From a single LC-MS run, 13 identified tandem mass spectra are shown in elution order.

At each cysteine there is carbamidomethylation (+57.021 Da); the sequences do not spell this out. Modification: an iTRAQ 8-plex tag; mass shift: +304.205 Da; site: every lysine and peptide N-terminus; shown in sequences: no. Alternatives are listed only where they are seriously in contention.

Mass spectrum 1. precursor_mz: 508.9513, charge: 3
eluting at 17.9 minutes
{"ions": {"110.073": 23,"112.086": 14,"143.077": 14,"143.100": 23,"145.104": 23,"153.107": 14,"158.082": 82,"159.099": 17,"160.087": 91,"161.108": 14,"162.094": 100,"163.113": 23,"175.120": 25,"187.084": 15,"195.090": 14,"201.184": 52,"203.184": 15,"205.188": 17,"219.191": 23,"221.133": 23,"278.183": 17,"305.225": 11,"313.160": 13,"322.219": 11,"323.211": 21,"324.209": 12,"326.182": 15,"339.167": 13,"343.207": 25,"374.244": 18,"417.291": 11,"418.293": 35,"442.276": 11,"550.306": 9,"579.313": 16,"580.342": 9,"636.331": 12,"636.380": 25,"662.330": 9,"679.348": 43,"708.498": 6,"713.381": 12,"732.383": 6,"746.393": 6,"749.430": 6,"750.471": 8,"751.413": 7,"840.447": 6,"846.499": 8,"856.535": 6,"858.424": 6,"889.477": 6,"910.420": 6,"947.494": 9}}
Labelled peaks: 175.120: y1+ | 343.207: y3+ | 442.276: y4+ | 749.430: y7+ | 846.499: y8+ | 550.306: b3+ | 679.348: b4+ | 889.477: b6+ | 326.182: y3-NH3+ | 110.073: imm(H) | 112.086: imm(R-NH3)
Proposed sequence: STGEPLGHVPAR (confidence 99%)
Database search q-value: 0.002

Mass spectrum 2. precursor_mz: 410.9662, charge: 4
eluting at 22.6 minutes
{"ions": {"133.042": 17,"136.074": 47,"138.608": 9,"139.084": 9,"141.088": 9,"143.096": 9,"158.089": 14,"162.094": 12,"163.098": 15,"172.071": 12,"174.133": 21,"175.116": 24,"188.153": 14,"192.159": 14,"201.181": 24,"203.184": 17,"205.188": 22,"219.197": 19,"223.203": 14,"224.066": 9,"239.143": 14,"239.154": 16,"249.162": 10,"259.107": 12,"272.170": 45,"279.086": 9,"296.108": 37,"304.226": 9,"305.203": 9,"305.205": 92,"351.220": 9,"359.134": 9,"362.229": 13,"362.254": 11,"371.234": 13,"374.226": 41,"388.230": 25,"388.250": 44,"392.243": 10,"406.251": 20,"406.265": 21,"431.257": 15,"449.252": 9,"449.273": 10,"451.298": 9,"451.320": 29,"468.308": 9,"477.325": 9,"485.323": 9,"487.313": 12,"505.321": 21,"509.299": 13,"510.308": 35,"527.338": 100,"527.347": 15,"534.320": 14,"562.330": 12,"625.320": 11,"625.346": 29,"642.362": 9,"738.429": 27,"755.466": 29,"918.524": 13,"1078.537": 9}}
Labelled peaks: 175.116: y1+ | 272.170: y2+ | 527.338: y4+ | 642.362: y5+ | 755.466: y6+ | 918.524: y7+ | 1078.537: y8+ | 625.320: y10++ | 392.243: b1+ | 449.273: b2+ | 510.308: y4-NH3+ | 625.346: y5-NH3+ | 738.429: y6-NH3+ | 431.257: b2-H2O+ | 133.042: imm(C(cam)) | 136.074: imm(Y)
Proposed sequence: SGNCYLDVRPR (confidence 99%)
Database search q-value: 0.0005

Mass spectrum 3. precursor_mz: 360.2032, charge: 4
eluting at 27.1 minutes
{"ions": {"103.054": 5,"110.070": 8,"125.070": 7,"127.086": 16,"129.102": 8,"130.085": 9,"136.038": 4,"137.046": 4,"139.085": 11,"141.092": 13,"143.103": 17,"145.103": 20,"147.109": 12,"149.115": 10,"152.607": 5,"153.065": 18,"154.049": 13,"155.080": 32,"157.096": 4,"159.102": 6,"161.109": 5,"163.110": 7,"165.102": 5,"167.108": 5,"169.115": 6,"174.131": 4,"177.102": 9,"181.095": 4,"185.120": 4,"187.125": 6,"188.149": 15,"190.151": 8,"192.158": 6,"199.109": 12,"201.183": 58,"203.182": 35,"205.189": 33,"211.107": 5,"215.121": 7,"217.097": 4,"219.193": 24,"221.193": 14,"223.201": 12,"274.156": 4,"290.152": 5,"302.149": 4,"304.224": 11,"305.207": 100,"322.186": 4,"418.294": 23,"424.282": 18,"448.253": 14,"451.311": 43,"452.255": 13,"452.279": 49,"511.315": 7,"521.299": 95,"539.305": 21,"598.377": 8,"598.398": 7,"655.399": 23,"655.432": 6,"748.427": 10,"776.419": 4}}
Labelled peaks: 451.311: y1+ | 598.377: y2+ | 655.399: y3+ | 452.279: b1+ | 539.305: b2+ | 521.299: b2-H2O+ | 776.419: b5-CH4SO+ | 424.282: a1+ | 511.315: a2+ | 305.207: intact tag
Proposed sequence: FSM[+15.9949]PGFK (confidence 98%)
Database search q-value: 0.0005

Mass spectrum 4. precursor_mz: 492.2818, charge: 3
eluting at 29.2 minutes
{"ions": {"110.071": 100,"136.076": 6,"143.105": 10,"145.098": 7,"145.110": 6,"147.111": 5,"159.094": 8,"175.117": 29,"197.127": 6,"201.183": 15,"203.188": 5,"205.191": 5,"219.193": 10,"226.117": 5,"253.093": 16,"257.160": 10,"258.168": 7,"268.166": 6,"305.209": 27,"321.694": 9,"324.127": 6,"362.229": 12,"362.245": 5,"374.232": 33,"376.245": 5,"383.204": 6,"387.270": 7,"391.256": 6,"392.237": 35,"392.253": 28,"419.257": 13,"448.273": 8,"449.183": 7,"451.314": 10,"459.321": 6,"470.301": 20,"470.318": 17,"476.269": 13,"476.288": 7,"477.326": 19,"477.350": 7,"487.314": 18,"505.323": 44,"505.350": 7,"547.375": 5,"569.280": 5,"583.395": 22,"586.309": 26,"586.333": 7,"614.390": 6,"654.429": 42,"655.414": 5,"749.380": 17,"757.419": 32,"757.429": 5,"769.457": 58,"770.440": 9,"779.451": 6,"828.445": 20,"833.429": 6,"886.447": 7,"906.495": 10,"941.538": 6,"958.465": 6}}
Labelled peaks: 175.117: y1+ | 387.270: y3+ | 392.237: b1+ | 505.323: b2+ | 321.694: b3++ | 757.419: b4+ | 828.445: b5+ | 941.538: b6+ | 257.160: y2-NH3+ | 470.301: y4-CH4SO+ | 654.429: y6-CH4SO+ | 487.314: b2-H2O+ | 477.326: a2+ | 614.390: a3+ | 324.127: int(HDA) | 110.071: imm(H) | 305.209: intact tag
Proposed sequence: SLHDAIM[+15.9949]IVR (confidence 99%)
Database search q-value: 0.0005

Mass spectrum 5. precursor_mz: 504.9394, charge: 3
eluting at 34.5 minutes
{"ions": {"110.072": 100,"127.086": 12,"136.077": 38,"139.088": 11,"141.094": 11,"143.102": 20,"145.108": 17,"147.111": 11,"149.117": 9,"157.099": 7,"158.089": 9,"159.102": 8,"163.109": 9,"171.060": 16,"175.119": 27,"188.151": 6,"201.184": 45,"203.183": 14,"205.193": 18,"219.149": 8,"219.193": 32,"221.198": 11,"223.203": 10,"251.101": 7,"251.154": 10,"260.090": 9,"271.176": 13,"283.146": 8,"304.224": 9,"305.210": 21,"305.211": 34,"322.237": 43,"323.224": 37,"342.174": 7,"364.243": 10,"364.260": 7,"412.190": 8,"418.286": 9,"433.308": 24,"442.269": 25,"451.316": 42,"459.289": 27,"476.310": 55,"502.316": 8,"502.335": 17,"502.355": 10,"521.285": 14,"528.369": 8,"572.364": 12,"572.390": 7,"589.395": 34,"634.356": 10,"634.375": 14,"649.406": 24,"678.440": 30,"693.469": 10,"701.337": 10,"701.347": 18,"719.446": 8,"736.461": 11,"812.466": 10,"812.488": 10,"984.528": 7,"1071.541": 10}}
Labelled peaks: 175.119: y1+ | 502.335: y4+ | 649.406: y5+ | 812.466: y6+ | 984.528: y8+ | 1071.541: y9+ | 442.269: b1+ | 701.347: b4+ | 271.176: y2-NH3+ | 342.174: b4-H2O++ | 260.090: int(SGD) | 412.190: int(YFT) | 110.072: imm(H) | 136.077: imm(Y) | 305.211: intact tag
Proposed sequence: HSGDYFTLLR (confidence 99%)
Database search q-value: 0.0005

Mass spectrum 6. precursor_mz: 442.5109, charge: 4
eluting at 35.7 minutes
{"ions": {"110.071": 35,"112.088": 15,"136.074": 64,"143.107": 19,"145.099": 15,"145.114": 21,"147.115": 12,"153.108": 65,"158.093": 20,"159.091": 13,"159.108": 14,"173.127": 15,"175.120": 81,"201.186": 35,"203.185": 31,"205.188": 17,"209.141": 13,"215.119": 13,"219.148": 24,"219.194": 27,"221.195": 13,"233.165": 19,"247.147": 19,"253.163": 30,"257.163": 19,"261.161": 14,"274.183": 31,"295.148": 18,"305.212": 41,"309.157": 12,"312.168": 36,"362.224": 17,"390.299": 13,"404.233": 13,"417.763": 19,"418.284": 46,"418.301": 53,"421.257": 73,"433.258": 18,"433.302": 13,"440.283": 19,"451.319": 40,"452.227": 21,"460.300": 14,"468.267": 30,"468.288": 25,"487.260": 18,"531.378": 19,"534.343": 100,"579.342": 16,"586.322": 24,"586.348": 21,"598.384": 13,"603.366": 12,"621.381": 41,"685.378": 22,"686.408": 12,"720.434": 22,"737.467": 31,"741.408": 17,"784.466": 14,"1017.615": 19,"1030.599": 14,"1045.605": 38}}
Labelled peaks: 175.120: y1+ | 274.183: y2+ | 421.257: y3+ | 534.343: y4+ | 621.381: y5+ | 737.467: b3+ | 417.763: b4++ | 1045.605: b6+ | 158.093: y1-NH3+ | 257.163: y2-NH3+ | 404.233: y3-NH3+ | 603.366: y5-H2O+ | 720.434: b3-NH3+ | 440.283: a1+ | 1017.615: a6+ | 309.157: int(PPN) | 112.088: imm(R-NH3) | 136.074: imm(Y) | 305.212: intact tag
Proposed sequence: YLRPPNTSLFVR (confidence 99%)
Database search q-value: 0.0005

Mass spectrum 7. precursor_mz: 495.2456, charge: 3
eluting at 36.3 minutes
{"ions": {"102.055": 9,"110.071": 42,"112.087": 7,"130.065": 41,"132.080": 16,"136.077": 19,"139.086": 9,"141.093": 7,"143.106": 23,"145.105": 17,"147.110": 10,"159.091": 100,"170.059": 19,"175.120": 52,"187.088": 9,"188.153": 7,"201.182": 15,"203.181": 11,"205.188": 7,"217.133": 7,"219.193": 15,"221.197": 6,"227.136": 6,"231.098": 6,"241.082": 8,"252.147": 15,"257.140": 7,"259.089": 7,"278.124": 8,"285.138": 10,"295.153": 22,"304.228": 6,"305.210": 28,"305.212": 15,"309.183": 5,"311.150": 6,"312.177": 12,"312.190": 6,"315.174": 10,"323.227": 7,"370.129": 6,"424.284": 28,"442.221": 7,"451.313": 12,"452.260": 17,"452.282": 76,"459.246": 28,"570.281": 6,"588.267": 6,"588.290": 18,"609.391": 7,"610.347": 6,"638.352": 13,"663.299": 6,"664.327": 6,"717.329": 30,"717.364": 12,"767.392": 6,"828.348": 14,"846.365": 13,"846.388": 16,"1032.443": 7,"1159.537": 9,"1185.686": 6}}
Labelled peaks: 175.120: y1+ | 312.177: y2+ | 459.246: y3+ | 588.290: y4+ | 717.329: y5+ | 846.365: y6+ | 1032.443: y7+ | 452.282: b1+ | 638.352: b2+ | 767.392: b3+ | 295.153: y2-NH3+ | 442.221: y3-NH3+ | 570.281: y4-H2O+ | 828.348: y6-H2O+ | 424.284: a1+ | 102.055: imm(E) | 110.071: imm(H) | 112.087: imm(R-NH3) | 159.091: imm(W) | 305.212: intact tag
Proposed sequence: FWEEEFHR (confidence 99%)
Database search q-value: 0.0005

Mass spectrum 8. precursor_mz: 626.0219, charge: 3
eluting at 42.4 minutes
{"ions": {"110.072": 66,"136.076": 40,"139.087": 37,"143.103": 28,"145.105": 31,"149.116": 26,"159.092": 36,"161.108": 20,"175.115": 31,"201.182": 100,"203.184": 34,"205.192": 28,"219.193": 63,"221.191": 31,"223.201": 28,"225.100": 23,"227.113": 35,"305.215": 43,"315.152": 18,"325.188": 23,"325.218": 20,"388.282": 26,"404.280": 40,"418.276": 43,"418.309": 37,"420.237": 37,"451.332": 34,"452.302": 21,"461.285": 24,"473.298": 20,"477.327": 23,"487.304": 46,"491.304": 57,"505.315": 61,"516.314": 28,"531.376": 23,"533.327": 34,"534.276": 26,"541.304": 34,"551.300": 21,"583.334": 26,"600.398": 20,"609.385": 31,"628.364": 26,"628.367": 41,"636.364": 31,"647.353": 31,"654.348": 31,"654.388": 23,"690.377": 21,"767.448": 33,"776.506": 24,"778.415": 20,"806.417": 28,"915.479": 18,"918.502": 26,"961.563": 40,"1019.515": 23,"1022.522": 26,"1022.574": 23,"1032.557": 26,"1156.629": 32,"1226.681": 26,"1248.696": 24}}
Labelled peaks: 1022.522: y9+ | 1248.696: y11+ | 404.280: b1+ | 491.304: b2+ | 628.367: b3+ | 473.298: b2-H2O+ | 110.072: imm(H)
Proposed sequence: VSHLLGINVTDFTR (confidence 90%)
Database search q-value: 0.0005

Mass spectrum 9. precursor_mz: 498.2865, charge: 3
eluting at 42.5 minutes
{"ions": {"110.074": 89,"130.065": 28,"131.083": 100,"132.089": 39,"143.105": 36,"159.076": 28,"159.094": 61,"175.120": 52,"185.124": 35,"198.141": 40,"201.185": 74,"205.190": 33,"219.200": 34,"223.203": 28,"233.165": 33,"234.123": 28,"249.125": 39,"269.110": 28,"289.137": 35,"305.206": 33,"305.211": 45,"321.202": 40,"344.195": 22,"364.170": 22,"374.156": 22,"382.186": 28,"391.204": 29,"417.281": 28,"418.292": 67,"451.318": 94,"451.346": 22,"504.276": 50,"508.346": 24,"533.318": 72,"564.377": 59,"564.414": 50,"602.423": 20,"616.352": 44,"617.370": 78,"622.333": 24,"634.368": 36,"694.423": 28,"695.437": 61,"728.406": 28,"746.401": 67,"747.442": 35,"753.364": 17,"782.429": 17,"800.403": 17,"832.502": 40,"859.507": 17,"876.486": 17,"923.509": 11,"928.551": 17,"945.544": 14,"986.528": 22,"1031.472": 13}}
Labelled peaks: 175.120: y1+ | 504.276: y4+ | 617.370: y5+ | 746.401: y6+ | 418.292: b1+ | 533.318: b2+ | 634.368: b3+ | 747.442: b4+ | 876.486: b5+ | 728.406: y6-H2O+ | 616.352: b3-H2O+ | 305.211: intact tag
Proposed sequence: IDTIEIITDR (confidence 99%)
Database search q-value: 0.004

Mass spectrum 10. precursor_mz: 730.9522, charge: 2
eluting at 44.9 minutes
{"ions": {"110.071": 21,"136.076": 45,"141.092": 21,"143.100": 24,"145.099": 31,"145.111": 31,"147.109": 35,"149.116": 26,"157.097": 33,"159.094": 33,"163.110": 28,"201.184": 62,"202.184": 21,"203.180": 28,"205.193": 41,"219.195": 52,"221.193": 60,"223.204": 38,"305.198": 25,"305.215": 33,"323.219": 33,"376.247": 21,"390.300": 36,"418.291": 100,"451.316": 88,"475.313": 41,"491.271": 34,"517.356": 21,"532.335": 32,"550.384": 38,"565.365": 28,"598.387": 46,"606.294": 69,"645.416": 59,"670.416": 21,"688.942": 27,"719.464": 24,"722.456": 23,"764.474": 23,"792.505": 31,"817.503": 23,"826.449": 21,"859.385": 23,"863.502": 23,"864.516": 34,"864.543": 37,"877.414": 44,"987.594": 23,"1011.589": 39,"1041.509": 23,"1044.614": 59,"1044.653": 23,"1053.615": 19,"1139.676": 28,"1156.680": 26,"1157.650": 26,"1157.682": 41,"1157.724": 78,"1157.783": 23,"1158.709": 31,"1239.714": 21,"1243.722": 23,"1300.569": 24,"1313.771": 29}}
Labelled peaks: 451.316: y1+ | 598.387: y2+ | 418.291: b1+ | 475.313: b2+ | 532.335: b3+ | 645.416: b4+ | 390.300: a1+
Proposed sequence: IGGIFAFK (confidence 99%)
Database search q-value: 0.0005

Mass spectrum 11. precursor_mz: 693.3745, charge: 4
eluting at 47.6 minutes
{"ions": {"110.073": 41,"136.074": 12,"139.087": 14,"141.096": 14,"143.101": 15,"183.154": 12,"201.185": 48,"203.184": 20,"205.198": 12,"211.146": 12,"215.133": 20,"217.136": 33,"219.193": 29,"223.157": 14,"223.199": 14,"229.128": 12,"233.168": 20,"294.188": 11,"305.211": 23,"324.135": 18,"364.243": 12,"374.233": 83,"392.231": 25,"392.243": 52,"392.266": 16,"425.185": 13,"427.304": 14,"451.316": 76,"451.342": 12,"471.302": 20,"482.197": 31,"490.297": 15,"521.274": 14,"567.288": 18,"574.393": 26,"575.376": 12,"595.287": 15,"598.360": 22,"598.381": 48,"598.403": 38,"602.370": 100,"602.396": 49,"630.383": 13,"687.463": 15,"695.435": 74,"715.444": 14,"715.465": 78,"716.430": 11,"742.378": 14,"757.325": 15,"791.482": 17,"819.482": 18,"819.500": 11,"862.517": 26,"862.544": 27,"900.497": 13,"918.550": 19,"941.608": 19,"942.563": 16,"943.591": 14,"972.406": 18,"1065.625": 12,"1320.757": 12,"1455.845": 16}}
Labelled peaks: 451.316: y1+ | 598.381: y2+ | 695.435: y3+ | 392.243: b1+ | 602.370: b3+ | 715.465: b4+ | 862.544: b5+ | 364.243: a1+ | 574.393: a3+ | 687.463: a4+ | 110.073: imm(H) | 305.211: intact tag
Proposed sequence: SPIIFIGTGEHIDDFEPFK (confidence 90%)
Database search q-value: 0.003

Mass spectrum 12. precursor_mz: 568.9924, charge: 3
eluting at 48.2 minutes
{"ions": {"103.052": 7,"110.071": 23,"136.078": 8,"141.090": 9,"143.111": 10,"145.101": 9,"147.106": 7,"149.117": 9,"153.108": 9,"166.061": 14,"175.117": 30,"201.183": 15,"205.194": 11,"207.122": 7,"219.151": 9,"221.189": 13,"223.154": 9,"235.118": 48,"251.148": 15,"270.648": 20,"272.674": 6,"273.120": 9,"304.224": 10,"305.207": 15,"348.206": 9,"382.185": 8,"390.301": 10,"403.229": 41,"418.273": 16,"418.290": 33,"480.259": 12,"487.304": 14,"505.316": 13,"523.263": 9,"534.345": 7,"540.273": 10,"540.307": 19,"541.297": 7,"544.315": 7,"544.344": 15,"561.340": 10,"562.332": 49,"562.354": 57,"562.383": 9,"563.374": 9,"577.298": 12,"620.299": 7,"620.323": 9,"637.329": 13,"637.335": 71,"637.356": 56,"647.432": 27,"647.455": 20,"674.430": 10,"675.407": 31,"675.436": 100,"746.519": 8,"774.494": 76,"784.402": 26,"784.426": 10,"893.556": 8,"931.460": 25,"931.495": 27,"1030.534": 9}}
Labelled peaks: 175.117: y1+ | 403.229: y3+ | 540.273: y4+ | 270.648: y4++ | 637.335: y5+ | 784.402: y6+ | 931.495: y7+ | 1030.534: y8+ | 418.290: b1+ | 505.316: b2+ | 562.354: b3+ | 675.436: b4+ | 774.494: b5+ | 273.120: y2-NH3+ | 523.263: y4-NH3+ | 620.323: y5-NH3+ | 487.304: b2-H2O+ | 544.344: b3-H2O+ | 390.301: a1+ | 534.345: a3+ | 647.432: a4+ | 207.122: int(PH-CO) | 223.154: int(HL-CO) | 235.118: int(PH) | 251.148: int(HL) | 382.185: int(FPH) | 110.071: imm(H) | 305.207: intact tag
Proposed sequence: LSGLVFFPHLDR (confidence 99%)
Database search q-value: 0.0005

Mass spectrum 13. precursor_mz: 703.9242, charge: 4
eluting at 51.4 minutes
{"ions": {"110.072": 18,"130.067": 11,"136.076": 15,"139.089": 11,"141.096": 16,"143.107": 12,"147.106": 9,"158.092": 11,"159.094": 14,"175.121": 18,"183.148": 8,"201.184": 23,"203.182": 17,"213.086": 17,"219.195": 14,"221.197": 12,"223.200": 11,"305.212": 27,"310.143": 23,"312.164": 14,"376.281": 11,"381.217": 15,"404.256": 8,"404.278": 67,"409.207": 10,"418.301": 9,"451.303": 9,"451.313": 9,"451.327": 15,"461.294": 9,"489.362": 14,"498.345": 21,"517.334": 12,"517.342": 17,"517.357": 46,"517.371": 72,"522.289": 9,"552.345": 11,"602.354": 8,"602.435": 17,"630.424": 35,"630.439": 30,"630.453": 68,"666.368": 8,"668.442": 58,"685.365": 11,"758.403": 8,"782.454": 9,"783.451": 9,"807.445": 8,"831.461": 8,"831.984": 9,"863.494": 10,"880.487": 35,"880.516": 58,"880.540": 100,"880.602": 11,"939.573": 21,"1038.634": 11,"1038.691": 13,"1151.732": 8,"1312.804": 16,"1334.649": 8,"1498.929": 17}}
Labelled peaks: 175.121: y1+ | 498.345: y4+ | 668.442: y6+ | 880.516: y8+ | 1312.804: y9+ | 1498.929: y10+ | 404.278: b1+ | 517.371: b2+ | 630.453: b3+ | 939.573: b6+ | 1038.634: b7+ | 1151.732: b8+ | 158.092: y1-NH3+ | 552.345: y5-NH3+ | 863.494: y8-NH3+ | 376.281: a1+ | 489.362: a2+ | 213.086: int(PD) | 409.207: int(PPDV) | 522.289: int(PPDVL) | 831.461: int(WKPD) | 136.076: imm(Y) | 159.094: imm(W) | 305.212: intact tag
Proposed sequence: VLLPPDVLYWKPDVAPILR (confidence 99%)
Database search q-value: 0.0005

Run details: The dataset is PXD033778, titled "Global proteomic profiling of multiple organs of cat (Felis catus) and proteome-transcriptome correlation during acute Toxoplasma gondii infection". The sample originates from Felis catus. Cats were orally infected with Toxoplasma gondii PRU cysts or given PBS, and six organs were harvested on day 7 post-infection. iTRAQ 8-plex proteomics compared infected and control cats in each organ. The sample: time: 7 days post-infection. Enzyme used for proteolysis: trypsin. Recorded on TripleTOF 5600.